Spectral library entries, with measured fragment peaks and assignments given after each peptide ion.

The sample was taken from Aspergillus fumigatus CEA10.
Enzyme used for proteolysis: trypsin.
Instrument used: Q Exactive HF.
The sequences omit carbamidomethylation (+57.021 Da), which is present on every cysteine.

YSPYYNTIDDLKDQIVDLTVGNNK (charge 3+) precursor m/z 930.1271
<peaks>
120.081(870)
129.102(5415) <y1-H2O>
136.076(9258) <imm(Y)>
147.113(1364) <y1>
173.128(1843) <int(TV-CO)>
178.087(2321)
201.123(1188) <int(TV)>
216.098(1030) <int(NT)>
223.108(4529) <a2>
226.118(1132)
233.129(10000) <int(PY-CO)>
244.093(1296) <int(DQ)>
244.128(811) <y2-NH3>
246.182(986)
251.101(1293) <b2>
261.123(7017) <int(PY)>
261.155(1881) <y2>
262.153(1516)
278.113(988) <int(YN)>
348.155(1190) <b3>
375.199(1044) <y3>
424.185(2047) <int(PYY)>
432.221(6162) <y4>
531.289(2759) <y5>
538.230(1235) <int(PYYN)>
551.258(1042)
621.267(1313)
632.340(2820) <y6>
745.418(2434) <y7>
758.414(939)
779.369(1417)
860.449(3477) <y8>
878.432(1783)
932.481(941)
959.515(4075) <y9>
982.415(837)
1045.564(909)
1072.604(1182) <y10>
1200.662(915) <y11>
1315.692(1572) <y12>
</peaks>
Estimated confidence: secure, 99%

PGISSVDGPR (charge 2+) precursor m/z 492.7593
<peaks>
120.081(1332)
127.086(2430) <a2>
130.087(961)
136.075(2142)
147.113(1030)
148.733(854)
155.081(8960) <b2>
175.118(1141) <y1>
190.272(729)
218.503(1193)
255.144(801) <y2-NH3>
268.166(831) <b3>
312.165(1029) <y3-NH3>
321.659(778)
329.193(10000) <y3>
330.192(1001)
447.277(869)
514.121(778)
630.316(1602) <y6>
717.352(4651) <y7>
830.440(1477) <y8>
831.427(850)
887.462(3726) <y9>
959.356(828)
972.733(856)
</peaks>
Estimated confidence: secure, 99%

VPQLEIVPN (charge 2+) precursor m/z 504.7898
<peaks>
129.102(343)
133.061(889) <y1>
133.086(905)
138.272(319)
149.045(789)
160.934(298)
167.055(2125)
173.063(282)
197.128(545) <b2>
197.695(284)
213.086(1847) <y2-NH3>
216.937(649)
216.961(617)
226.118(2942) <int(PQ)>
230.113(10000) <y2>
239.096(377)
243.133(369) <int(LE)>
299.061(2808)
301.059(1306)
302.910(301)
320.922(520)
325.185(504) <b3>
339.203(1445) <int(PQL)>
344.976(366)
345.976(818)
360.030(451)
416.036(530)
417.031(345)
418.991(1458)
438.269(765) <b4>
464.318(341)
468.244(2183) <int(PQLE)>
553.332(374)
559.251(327)
567.314(2722) <b5>
581.327(1519) <int(PQLEI)>
652.400(891) <a6>
663.367(456) <b6-NH3>
680.396(1567) <b6>
</peaks>
Estimated confidence: secure, 99%